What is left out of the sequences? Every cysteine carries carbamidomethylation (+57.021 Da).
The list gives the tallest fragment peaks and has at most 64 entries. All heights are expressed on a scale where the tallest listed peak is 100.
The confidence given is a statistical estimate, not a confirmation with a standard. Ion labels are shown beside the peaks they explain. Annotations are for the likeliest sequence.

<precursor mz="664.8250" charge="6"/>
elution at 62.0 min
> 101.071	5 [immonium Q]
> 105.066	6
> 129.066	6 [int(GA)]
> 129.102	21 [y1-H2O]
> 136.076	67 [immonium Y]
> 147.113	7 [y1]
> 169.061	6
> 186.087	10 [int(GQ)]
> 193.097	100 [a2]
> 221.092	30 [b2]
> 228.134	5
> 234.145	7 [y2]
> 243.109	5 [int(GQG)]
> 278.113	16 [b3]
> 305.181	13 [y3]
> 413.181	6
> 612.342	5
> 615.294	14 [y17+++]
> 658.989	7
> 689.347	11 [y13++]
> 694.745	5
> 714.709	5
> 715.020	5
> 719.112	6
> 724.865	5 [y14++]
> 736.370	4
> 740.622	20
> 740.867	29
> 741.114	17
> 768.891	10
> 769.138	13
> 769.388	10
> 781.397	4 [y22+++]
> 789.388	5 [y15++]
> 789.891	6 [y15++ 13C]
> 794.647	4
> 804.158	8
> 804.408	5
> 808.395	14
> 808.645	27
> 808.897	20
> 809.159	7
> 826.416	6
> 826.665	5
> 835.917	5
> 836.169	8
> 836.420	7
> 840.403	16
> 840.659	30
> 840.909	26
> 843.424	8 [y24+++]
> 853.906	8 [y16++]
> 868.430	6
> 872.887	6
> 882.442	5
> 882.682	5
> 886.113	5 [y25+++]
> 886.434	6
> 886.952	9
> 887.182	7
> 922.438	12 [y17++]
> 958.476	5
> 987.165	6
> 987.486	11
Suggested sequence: GYGYGQGAGTLSTDKGESLGIKHEEAPGHRPTTNPN[Deamidated]ASK - 0.65; or GYGYGQGAGTLSTDKGESLGIKHEEAPGHRPTTN[Deamidated]PNASK - 0.20

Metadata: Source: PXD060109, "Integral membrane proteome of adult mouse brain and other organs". Derived from Mus musculus. The sample: genotype: wild type; material: bladder; extract: integral membrane fraction (carbonate-extracted); time: adult. The protein sample was treated with trypsin for digestion.